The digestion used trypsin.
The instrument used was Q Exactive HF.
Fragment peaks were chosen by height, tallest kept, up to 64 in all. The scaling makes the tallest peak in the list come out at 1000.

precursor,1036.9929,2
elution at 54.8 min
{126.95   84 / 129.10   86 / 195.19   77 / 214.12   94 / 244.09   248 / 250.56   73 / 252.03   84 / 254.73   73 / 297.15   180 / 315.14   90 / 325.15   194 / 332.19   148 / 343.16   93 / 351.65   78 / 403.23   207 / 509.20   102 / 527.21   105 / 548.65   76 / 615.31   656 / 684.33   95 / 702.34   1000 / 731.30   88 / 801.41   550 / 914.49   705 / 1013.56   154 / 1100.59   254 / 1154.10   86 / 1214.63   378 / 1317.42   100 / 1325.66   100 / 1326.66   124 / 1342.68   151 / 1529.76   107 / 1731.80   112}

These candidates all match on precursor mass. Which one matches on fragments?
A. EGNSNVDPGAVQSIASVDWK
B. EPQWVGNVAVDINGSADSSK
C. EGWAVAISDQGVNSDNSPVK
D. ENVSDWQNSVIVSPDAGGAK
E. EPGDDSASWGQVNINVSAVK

D; ENVSDWQNSVIVSPDAGGAK. In terms of matched b and y ions, the counts are 0 for A, 0 for B, 0 for C, 13 for D and 0 for E.

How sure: 90%
Fragment matches: 129.10: y1-H2O+ | 214.12: int. NV | 244.09: b2+ | 315.14: int. WQ | 325.15: b3-H2O+ | 332.19: y4+ | 343.16: b3+ | 403.23: y5+ | 527.21: b5-H2O+ | 615.31: y7+ | 684.33: y8-H2O+ | 702.34: y8+ | 731.30: b6+ | 801.41: y9+ | 914.49: y10+ | 1013.56: y11+ | 1100.59: y12+ | 1214.63: y13+ | 1325.66: y14-NH3+ | 1326.66: y14-NH3+ isotope | 1342.68: y14+